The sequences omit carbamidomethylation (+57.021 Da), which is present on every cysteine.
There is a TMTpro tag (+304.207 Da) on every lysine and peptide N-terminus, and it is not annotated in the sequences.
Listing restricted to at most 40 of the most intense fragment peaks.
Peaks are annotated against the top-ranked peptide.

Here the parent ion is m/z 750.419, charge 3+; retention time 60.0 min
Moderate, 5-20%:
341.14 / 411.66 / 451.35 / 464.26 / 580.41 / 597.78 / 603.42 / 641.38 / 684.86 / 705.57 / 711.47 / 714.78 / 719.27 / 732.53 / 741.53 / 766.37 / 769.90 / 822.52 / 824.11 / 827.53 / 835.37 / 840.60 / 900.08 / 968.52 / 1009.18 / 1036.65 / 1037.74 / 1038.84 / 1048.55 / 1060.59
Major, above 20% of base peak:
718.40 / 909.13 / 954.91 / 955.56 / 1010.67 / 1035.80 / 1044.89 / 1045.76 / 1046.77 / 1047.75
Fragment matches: 451.35 (y1); 580.41 (y2); 711.47 (y3); 840.60 (y4); 968.52 (y5); 766.37 (y7^2+); 824.11 (y8^2+); 909.13 (y10^2+); 603.42 (b3); 718.40 (b4); 641.38 (b6^2+); 705.57 (b7^2+); 769.90 (b8^2+); 835.37 (b9^2+); 822.52 (y4-H2O); 900.08 (b10^2+ or y10-H2O^2+); 719.27 (b4 isotope)
Peptide candidates:
1) QGIDMKQEMEK (almost certain)
Modifications: only the fixed ones | Molecular formula: C78[13C]21H168N18[15N]6O29S2 | Explained intensity: 25% | Bonds covered: 8 of 10 | Taxon: Homo sapiens | Measured neutral mass: 2248.235 Da | Residues the ladder does not order: G2-I3, M5-K6

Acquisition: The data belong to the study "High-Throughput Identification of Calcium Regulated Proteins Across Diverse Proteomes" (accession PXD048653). Material from Homo sapiens was analysed. Recorded for this sample: strain: HEK293T; material: cell lysate, soluble fraction after heating; treatment: thermal gradient 42-62 °C (PISA); fraction: 3. The peptides come from proteins digested with trypsin. MS/MS on Orbitrap Eclipse, fragmentation by CID. Fragment tolerance: 0.5 m/z.